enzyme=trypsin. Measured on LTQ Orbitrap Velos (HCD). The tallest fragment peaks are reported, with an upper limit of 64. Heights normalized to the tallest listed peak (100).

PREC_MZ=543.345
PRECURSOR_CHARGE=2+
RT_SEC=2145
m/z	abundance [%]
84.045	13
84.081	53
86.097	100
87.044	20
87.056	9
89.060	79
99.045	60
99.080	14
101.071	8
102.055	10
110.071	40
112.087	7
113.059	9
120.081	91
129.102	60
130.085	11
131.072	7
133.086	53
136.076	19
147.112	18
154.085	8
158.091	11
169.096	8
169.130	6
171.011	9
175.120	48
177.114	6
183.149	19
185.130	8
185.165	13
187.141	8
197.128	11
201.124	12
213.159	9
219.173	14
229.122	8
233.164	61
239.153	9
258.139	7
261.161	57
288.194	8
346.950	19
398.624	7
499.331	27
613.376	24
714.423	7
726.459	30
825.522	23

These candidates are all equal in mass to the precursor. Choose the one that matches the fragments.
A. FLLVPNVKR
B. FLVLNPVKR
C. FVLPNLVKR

Candidate B. b and y ions that find a matching peak: 4 for A, 6 for B and 2 for C.

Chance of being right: 99%
Peak identities: 84.08 -> K-NH3 immonium; 86.10 -> L/I immonium; 87.06 -> N immonium; 112.09 -> R-NH3 immonium; 120.08 -> F immonium; 158.09 -> y_1-NH3; 175.12 -> y_1; 185.17 -> LV-CO internal; 197.13 -> PV internal; 213.16 -> LV internal; 233.16 -> a_2; 261.16 -> b_2; 499.33 -> y_4; 613.38 -> y_5; 726.46 -> y_6; 825.52 -> y_7